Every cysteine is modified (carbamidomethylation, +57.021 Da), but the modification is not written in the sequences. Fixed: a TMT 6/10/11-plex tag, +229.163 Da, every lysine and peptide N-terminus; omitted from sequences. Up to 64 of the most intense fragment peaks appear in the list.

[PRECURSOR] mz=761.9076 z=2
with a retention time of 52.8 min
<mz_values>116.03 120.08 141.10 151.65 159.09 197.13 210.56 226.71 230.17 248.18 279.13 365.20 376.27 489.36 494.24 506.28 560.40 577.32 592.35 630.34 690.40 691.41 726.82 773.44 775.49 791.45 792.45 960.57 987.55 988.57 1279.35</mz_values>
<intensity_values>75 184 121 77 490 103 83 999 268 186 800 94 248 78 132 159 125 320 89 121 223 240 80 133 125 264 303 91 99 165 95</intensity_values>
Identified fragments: {"y2 +PY": 279.13, "b2 +FE": 506.28, "b3 +A": 577.32, "b4 +I": 690.40, "b5 +T": 791.45, "b5-H2O": 773.44, "int PV": 197.13, "immonium F": 120.08, "immonium W": 159.09, "cleaved tag": 230.17}
Peptide: FEAITPVWAPY
Estimated confidence: secure, 99%
Mass error: -4.2 ppm | Explained intensity: 45% | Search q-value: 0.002 | Precursor neutral mass: 1521.801 Da | Order not shown by the fragments: F1-E2, P6-A9, P10-Y11

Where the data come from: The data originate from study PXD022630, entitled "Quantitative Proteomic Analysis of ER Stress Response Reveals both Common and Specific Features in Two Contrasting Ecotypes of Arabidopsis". Sample source (organism): Arabidopsis thaliana. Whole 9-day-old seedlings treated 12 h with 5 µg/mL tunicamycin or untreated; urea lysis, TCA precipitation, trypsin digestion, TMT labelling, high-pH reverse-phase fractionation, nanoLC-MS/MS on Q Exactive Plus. The protein sample was treated with trypsin for digestion. Fragmentation type: HCD.